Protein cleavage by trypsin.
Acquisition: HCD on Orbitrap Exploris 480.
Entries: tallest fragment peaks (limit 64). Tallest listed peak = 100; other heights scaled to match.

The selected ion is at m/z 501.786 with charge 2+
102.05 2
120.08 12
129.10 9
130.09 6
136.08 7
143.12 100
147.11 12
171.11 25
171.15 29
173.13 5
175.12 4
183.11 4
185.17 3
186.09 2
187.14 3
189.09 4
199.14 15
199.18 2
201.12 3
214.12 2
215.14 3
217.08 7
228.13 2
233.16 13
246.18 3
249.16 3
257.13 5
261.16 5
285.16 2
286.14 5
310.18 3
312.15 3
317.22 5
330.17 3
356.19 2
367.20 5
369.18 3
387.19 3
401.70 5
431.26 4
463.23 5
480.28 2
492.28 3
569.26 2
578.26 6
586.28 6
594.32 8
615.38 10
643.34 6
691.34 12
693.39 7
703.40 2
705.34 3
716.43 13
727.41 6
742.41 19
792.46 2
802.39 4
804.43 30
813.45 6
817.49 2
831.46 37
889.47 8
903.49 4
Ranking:
#1 VVLLDC[Carbamidomethyl]GVK (prob. 99%)
Formula: C44H79N11O13S | Cleavages seen: 7 of 8 | Precursor neutral mass: 1001.557 Da | Order not fixed by the main ion series: C6-G7
Peak assignments: 129.10: y1-H2O; 130.09: y1-NH3; 147.11: y1; 171.15: a2; 199.14: b2; 246.18: y2; 463.23: y4; 578.26: y5; 691.34: y6; 804.43: y7; 903.49: y8
Likely interfering peptide: GIDTLANAVK (2+, m/z 501.29): 171.11: b2; 286.14: b3; 317.22: y3; 387.19: b4; 615.38: y6; 716.43: y7; 831.46: y8